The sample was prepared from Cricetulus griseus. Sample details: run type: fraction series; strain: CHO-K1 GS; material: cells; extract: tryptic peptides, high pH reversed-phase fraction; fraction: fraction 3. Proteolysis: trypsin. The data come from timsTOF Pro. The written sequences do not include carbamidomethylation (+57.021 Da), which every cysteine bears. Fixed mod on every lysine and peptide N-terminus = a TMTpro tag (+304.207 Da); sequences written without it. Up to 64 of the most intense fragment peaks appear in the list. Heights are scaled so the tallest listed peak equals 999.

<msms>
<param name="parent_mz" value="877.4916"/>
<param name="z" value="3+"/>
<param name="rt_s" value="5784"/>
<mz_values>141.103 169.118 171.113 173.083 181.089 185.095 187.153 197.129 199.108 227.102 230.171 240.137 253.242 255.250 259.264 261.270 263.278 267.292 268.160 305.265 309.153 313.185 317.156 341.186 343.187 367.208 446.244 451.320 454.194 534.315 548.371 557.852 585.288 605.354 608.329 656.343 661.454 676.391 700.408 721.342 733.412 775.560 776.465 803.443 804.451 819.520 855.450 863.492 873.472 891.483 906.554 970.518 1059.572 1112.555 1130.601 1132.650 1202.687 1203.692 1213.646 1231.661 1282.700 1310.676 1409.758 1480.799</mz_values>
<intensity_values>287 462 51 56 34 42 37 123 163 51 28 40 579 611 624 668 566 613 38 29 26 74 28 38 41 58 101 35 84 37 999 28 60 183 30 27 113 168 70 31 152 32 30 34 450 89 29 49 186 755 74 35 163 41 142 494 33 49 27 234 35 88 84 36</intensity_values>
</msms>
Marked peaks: y1+ +K (451.32); y2+ +P (548.37); y3+ +I (661.45); y5+ +GT (819.52); y6+ +S (906.55); y8+ +PE (1132.65); y9+ +A (1203.69); y11++ +PV (700.41); b3+ +AAS (534.32); b4+ +A (605.35); b5+ +A (676.39); b6+ +G (733.41); b7+ +A (804.45); b8+ +S (891.48); b10+ +PA (1059.57); b11+ +A (1130.60); b12+ +T (1231.66); b8-H2O+ (873.47); b9-H2O+ (970.52); b12-H2O+ (1213.65); b14-H2O+ (1409.76); b15-H2O+ (1480.80); a8+ (863.49); int. VA (171.11); int. PV (197.13); int. TP (199.11); int. PE (227.10); int. PESGTI (585.29)
Interpretation: AASAAGASPAATPVAPESGTIPK
Match probability: 0.99
Lower-ranked matches: nothing close
Formula: C103[13C]14H194N26[15N]4O37
Species: Cricetulus griseus
Order taken from the database: A1-S3, P9-A10, P13-V14, P16-E17, G19-T20